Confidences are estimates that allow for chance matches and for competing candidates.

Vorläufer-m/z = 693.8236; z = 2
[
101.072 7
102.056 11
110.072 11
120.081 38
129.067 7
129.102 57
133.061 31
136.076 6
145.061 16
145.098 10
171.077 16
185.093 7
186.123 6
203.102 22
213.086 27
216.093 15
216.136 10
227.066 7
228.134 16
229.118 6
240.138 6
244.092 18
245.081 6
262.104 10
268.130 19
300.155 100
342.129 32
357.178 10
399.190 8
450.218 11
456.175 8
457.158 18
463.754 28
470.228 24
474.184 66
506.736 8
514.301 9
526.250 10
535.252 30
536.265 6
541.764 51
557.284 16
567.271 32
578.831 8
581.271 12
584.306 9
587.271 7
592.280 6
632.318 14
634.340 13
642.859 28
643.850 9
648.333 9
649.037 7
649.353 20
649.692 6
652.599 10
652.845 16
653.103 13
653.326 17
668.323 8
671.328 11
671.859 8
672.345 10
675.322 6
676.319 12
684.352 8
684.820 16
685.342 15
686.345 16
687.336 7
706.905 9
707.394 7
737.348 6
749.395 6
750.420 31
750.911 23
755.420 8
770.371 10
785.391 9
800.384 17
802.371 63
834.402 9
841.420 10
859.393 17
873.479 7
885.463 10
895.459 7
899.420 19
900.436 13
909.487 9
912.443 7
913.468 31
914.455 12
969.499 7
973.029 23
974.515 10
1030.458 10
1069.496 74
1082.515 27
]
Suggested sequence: GAVEGKEELPDEN
Probability: 99%
Next best: none found
PTMs: none | Molecular formula: C57H91N15O25 | Theoretical neutral mass: 1385.6311 Da | Precursor mass error: +1.1 ppm | Matched intensity: 21% | Bonds covered: 8 of 12 | Protein match: Caveolae-associated protein 2 (CAVIN2, O95810) | Protein positions: 178-190 | Taxon: Homo sapiens | Neutral mass: 1385.633 Da | Order not shown by the fragments: G1-A2, G5-E7, P10-D11
Labelled peaks: y1 133.061, y2 262.104, y4 474.184, y5 587.271, y9 1030.458, b2 129.067, b3 228.134, b4 357.178, b7 671.328, b8 800.384, b9 913.468, y2-H2O 244.092, y2-NH3 245.081, y4-H2O 456.175, y4-NH3 457.158, y9-H2O^2 506.736, b7-H2O 653.326, b9-H2O 895.459, a2 101.072, a9 885.463, precursor-H2O^2 684.820, immonium E 102.056

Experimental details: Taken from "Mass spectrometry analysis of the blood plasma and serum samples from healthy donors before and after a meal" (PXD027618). Sample organism: Homo sapiens. Enzyme field: none; sample not digested. Instrument: Q Exactive HF.